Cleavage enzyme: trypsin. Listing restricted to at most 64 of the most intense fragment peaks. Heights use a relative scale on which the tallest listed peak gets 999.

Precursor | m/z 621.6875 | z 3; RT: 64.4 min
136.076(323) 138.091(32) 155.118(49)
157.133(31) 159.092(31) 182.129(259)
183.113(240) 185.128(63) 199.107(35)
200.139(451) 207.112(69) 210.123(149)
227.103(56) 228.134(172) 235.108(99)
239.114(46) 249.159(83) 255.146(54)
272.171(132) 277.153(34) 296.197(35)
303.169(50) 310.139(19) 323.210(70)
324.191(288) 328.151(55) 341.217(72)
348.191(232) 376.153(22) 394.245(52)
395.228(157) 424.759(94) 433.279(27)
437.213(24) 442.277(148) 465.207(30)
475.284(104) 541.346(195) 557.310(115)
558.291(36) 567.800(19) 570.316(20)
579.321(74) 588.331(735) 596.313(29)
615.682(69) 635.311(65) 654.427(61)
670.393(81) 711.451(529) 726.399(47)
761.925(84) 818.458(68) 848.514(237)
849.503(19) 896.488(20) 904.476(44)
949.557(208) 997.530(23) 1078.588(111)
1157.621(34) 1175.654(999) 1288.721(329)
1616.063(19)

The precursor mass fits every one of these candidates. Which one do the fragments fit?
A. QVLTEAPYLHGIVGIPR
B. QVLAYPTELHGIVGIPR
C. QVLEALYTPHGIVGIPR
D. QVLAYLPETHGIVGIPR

It's D: QVLAYLPETHGIVGIPR. b and y ion matches: 11 for A, 13 for B, 11 for C and 18 for D.

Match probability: 0.99
Assignments:
m/z 136.08: immonium Y
m/z 157.13: internal-LA-28
m/z 185.13: internal-LA
m/z 199.11: internal-PE-28
m/z 200.14: a2
m/z 207.11: internal-AY-28
m/z 210.12: b2-18
m/z 227.10: internal-PE
m/z 228.13: b2
m/z 235.11: internal-AY
m/z 239.11: internal-TH
m/z 249.16: internal-YL-28
m/z 255.15: y2-17
m/z 272.17: y2
m/z 277.15: internal-YL
m/z 310.14: internal-PET-18
m/z 323.21: b3-18
m/z 324.19: b3-17
m/z 328.15: internal-PET
m/z 341.22: b3
m/z 348.19: internal-LAY
m/z 394.25: b4-18
m/z 395.23: b4-17
m/z 424.76: y8^2
m/z 442.28: y4
m/z 465.21: internal-PETH
m/z 475.28: y9^2
m/z 541.35: y5
m/z 557.31: b5-18
m/z 558.29: b5-17
m/z 567.80: b10-18^2
m/z 579.32: y11-18^2
m/z 588.33: y11^2
m/z 596.31: b11-18^2
m/z 615.68: p-18^3
m/z 635.31: internal-PETHGI
m/z 654.43: y6
m/z 670.39: b6-18
m/z 711.45: y7
m/z 726.40: y13^2
m/z 761.93: y14^2
m/z 818.46: y15^2
m/z 848.51: y8
m/z 896.49: b8-18
m/z 949.56: y9
m/z 997.53: b9-18
m/z 1078.59: y10
m/z 1175.65: y11
m/z 1288.72: y12